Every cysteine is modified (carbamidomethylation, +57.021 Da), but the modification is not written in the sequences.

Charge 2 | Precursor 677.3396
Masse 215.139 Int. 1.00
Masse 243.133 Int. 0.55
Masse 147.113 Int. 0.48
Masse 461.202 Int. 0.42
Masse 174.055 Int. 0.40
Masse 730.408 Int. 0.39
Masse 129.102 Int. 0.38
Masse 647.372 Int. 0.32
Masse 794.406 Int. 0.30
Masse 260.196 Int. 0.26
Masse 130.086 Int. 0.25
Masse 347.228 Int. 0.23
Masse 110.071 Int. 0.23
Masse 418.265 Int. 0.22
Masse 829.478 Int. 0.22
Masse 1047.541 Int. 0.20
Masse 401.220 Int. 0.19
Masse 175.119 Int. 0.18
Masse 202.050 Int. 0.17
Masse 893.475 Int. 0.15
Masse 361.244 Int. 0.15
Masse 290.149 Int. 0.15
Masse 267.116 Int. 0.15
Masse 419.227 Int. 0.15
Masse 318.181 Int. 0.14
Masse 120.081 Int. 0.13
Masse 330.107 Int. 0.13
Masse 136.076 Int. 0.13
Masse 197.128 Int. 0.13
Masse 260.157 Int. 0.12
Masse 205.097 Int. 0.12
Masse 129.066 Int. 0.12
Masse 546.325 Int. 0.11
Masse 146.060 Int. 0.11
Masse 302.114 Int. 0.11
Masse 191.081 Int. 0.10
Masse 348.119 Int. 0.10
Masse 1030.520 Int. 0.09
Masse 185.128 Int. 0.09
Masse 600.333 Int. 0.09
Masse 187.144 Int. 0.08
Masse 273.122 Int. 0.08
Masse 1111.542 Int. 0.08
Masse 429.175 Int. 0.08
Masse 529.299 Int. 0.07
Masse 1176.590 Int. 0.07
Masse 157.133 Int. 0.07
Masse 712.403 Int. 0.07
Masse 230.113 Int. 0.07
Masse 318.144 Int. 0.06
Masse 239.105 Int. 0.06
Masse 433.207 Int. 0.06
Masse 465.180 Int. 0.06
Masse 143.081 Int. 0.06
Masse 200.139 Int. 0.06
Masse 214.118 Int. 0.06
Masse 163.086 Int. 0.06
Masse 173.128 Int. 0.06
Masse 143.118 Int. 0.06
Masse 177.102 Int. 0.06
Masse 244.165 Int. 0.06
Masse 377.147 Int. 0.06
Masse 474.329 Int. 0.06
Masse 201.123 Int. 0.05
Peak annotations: 147.113 = y1, 260.196 = y2, 347.228 = y3, 418.265 = y4, 546.325 = y5, 647.372 = y6, 794.406 = y7, 893.475 = y8, 1111.542 = y9, 243.133 = b2, 461.202 = b3, 129.102 = y1-H2O, 130.086 = y1-NH3, 529.299 = y5-NH3, 730.408 = y7-CH4SO, 829.478 = y8-CH4SO, 1047.541 = y9-CH4SO, 1176.590 = y10-CH4SO, 215.139 = a2, 433.207 = a3, 173.128 = int SL-CO, 201.123 = int SL, 230.113 = int TQ, 290.149 = int W(diox)V-CO, 318.144 = int W(diox)V, 330.107 = int EW(diox)-H2O, 348.119 = int EW(diox), 377.147 = int M(ox)TQ, 465.180 = int W(diox)VM(ox)
Suggested sequence: LEW(diox)VM(ox)TQASLK
How sure: 90%
Modified residues: dioxidation on W3 and oxidation on M5
Formula: C59H96N14O20S
Precursor mass error: +0.0 ppm
Bonds covered: 9 of 10
Order not shown by the fragments: L1-E2

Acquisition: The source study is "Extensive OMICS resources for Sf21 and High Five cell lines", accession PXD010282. The study covers Spodoptera frugiperda and Trichoplusia ni. Sample conditions: strain: Sf21; material: cells; extract: tryptic peptides, high pH reversed-phase prefractionated; method: MaxQuant Andromeda peak list, HCD FTMS. Cleavage enzyme: trypsin. The software merged each recognised isotope cluster into one peak at charge 1.